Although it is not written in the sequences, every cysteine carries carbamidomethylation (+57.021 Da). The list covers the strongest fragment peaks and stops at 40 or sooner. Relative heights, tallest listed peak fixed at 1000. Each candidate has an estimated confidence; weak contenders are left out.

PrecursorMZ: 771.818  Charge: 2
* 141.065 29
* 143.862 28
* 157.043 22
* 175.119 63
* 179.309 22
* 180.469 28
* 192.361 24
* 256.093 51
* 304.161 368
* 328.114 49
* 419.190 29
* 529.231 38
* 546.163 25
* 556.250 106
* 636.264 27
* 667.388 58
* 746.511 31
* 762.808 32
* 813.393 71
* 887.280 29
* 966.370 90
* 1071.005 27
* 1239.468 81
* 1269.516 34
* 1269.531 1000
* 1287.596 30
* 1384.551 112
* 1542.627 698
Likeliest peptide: GTDPDDEEKHDER (confident)
Mods: none
Monoisotopic mass: 1541.6230 Da
Protein match: Elongation factor G 2 (fusB, Q9I244)
Organism: Pseudomonas aeruginosa
Measured neutral mass: 1541.621 Da
Residues the ladder does not order: G1-T2, P4-D5, D6-E7, E8-K9
Annotated peaks: 141.065 b(2)-18 | 175.119 y(1) | 256.093 b(3)-18 | 304.161 y(2) | 328.114 internal-DPD | 419.190 y(3) | 529.231 y(8)(2+) | 556.250 y(4) | 762.808 prec-18(2+) | 813.393 y(6) | 1239.468 b(11) | 1269.531 y(10) | 1384.551 y(11) | 1542.627 prec

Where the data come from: The sample is from Pseudomonas aeruginosa BWHPSA046. Sample details: strain: PAO1; material: total cell lysate; extract: streptavidin enrichment of desthiobiotin-clicked proteins. Protein digestion was performed with trypsin. Tandem mass spectra were obtained on Q Exactive Plus. The software merged each recognised isotope cluster into one peak at charge 1.